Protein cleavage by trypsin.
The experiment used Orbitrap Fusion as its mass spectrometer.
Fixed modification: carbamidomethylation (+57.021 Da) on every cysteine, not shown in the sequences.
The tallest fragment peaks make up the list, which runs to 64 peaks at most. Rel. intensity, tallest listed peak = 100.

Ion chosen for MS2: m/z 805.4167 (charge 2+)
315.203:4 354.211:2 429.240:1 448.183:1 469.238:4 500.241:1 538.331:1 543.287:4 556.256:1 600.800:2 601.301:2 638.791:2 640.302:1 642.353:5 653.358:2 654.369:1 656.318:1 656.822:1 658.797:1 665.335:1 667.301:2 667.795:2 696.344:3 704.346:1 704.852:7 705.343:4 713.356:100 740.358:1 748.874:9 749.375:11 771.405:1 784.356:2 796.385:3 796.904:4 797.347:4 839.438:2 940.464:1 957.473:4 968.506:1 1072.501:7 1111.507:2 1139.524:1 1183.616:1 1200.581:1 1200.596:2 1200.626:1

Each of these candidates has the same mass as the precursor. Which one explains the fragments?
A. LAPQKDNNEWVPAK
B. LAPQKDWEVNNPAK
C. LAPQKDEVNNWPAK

B
The matched b and y ions number 9 for A, 13 for B and 9 for C.

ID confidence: 99%
Peak annotations: 315.203 y3; 354.211 int. PQK; 429.240 y4; 469.238 int. PQKD; 538.331 b5; 543.287 y5; 600.800 y10++; 601.301 y10++ isotope; 642.353 y6; 653.358 b6; 656.318 y11-NH3++; 656.822 y11-NH3++ isotope; 704.346 y12-H2O++; 713.356 y12++; 740.358 y13-NH3++; 748.874 y13++; 749.375 y13++ isotope; 784.356 int. PQKDWE; 796.904 p-NH3++; 839.438 b7; 957.473 y8; 1072.501 y9; 1200.596 y10